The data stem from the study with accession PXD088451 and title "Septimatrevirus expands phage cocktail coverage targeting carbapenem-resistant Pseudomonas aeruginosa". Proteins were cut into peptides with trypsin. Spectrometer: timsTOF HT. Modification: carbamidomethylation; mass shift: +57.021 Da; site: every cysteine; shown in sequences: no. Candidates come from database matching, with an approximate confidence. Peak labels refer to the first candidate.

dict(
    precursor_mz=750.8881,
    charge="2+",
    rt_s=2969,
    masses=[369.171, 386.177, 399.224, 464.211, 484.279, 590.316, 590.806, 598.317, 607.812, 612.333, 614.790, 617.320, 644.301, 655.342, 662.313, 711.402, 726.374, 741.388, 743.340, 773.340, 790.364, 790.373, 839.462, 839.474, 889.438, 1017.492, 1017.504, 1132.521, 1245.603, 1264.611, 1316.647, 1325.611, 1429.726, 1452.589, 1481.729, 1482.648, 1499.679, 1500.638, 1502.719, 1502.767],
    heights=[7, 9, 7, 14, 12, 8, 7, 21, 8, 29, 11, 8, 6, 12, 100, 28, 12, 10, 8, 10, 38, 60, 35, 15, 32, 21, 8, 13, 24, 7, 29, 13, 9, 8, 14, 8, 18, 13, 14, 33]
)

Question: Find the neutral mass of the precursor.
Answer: Applying (m/z − 1.00728) × 2 yields 1499.762 Da.

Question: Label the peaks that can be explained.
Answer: 464.21 y4, 484.28 b5, 612.33 b6, 614.79 y11-NH3²⁺, 644.30 y6-H2O, 662.31 y6, 711.40 b7, 773.34 y7-NH3, 790.37 y7, 839.46 b8, 889.44 y8, 1017.49 y9, 1132.52 y10, 1245.60 y11, 1316.65 y12, 1429.73 y13

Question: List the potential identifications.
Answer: AIALDQVQPTSN[+0.9840]SR (probable)

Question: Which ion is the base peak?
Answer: The m/z 662.313 peak is y6, meaning the last 6 residues (PTSNSR), charge 1+.